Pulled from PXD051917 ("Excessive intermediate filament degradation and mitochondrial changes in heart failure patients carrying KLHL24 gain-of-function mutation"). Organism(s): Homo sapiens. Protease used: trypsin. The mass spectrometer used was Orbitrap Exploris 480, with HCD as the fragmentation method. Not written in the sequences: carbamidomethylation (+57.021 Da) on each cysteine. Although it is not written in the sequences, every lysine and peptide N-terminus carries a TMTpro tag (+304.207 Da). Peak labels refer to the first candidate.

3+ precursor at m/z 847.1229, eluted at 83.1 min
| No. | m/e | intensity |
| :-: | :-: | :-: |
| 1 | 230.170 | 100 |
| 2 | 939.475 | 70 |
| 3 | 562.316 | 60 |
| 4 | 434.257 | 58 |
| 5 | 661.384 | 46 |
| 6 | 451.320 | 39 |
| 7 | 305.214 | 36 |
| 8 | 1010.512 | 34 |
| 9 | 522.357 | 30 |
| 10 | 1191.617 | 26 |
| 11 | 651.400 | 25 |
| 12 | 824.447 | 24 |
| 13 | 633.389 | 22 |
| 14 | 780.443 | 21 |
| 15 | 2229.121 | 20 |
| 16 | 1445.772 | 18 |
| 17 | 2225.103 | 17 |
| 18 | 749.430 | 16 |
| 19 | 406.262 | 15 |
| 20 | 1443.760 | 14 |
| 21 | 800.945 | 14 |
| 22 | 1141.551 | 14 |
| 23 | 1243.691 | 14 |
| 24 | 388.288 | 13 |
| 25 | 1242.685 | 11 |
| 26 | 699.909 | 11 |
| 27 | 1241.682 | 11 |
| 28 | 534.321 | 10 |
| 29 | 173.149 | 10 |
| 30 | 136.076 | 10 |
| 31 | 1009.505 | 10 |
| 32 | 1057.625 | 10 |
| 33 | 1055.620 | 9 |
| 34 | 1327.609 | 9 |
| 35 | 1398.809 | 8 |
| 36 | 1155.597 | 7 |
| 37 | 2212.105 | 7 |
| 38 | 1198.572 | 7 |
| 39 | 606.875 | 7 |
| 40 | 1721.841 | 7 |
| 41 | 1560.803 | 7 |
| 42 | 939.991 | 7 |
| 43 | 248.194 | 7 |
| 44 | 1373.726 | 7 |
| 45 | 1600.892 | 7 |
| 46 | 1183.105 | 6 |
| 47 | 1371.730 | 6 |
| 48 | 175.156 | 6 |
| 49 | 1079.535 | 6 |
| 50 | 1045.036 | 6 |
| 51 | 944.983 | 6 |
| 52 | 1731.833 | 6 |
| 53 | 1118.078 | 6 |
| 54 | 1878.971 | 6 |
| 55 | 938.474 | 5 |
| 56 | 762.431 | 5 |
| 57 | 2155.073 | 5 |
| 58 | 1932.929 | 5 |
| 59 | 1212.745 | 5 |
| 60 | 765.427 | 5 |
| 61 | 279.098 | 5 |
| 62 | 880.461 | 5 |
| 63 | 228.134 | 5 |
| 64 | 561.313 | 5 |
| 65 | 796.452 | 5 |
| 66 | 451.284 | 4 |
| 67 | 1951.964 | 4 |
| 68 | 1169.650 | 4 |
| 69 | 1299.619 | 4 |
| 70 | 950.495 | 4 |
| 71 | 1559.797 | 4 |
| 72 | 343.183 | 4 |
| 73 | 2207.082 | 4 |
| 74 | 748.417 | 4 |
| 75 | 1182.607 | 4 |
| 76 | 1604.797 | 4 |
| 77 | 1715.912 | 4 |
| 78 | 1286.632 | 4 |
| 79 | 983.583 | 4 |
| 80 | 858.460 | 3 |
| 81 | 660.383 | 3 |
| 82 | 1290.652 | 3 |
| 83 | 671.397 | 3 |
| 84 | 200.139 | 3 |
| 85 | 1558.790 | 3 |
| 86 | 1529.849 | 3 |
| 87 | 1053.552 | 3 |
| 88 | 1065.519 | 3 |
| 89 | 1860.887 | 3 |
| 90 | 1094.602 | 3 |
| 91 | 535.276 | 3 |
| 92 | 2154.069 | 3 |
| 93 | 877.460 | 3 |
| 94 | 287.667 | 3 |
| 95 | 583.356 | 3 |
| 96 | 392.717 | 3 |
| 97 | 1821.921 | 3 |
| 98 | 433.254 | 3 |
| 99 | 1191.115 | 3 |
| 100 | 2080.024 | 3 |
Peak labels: 939.475 (b5), 562.316 (b2), 434.257 (b1), 661.384 (b3), 451.320 (y1), 305.214 (tag ion), 1010.512 (b6), 522.357 (y2), 651.400 (y3), 824.447 (b4), 633.389 (a3), 780.443 (y4), 406.262 (a1), 800.945 (y9^2), 1141.551 (b7), 699.909 (y7^2), 534.321 (a2), 136.076 (immonium Y), 1009.505 (b12^2), 1327.609 (b9), 1398.809 (y7), 1198.572 (b8), 606.875 (y5^2), 939.991 (y11^2), 1600.892 (y9), 944.983 (b11^2), 1878.971 (y11), 762.431 (y4-H2O), 1212.745 (y5), 765.427 (y8^2), 279.098 (int YD), 880.461 (b10^2), 228.134 (int QV), 796.452 (a4), 1299.619 (a9), 748.417 (int GEKE), 1715.912 (y10), 858.460 (y10^2), 671.397 (y6^2), 200.139 (int QV-CO), 1529.849 (y8), 1053.552 (y13^2)
Hits:
- EQVYDAMGEKEEAK (almost certain)
Chemical formula: C92[13C]21H182N20[15N]6O36S; Precursor mass error: +0.4 ppm; Explained intensity: 58%; Taxon: Homo sapiens; Residues the ladder does not order: none